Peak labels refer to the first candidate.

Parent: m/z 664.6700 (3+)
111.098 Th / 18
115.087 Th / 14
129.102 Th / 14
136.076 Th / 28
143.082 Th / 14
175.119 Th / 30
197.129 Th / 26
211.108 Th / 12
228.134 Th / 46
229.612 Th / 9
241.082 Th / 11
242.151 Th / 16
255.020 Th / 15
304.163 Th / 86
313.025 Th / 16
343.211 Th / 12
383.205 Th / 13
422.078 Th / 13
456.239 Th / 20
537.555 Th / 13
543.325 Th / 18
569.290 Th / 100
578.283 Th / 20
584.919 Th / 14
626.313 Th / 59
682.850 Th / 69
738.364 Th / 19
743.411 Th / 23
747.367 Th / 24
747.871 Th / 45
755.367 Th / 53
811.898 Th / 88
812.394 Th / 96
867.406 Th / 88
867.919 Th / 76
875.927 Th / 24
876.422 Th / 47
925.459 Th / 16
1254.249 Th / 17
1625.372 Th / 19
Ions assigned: y1 +R at 175.119; y2 +E at 304.163; y7 at 755.367; y8++ +R at 456.239; y10++ +PE at 569.290; y11++ +N at 626.313; y12++ +L at 682.850; y13++ +E at 747.367; y14++ +E at 811.898; y15++ +Q at 875.927; y16++ +V at 925.459; b2 +AA at 143.082; b3 +V at 242.151; y13-H2O++ at 738.364; y15-NH3++ at 867.406; a2 at 115.087; int(VQ) at 228.134; int(PER) at 383.205; y14++ 13C at 812.394; y15++ 13C at 876.422
Ranked matches: {"AAVQEELNPERPPGAEER": "90%"}
Mods: none | Precursor mass error: +8.7 ppm | Matched intensity: 69% | Source protein: Protein HEXIM1 (HEXIM1, O94992) | Residues: 22-39 | Taxon: Homo sapiens

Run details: The sample was obtained from Homo sapiens. Note that fragmentation was by HCD.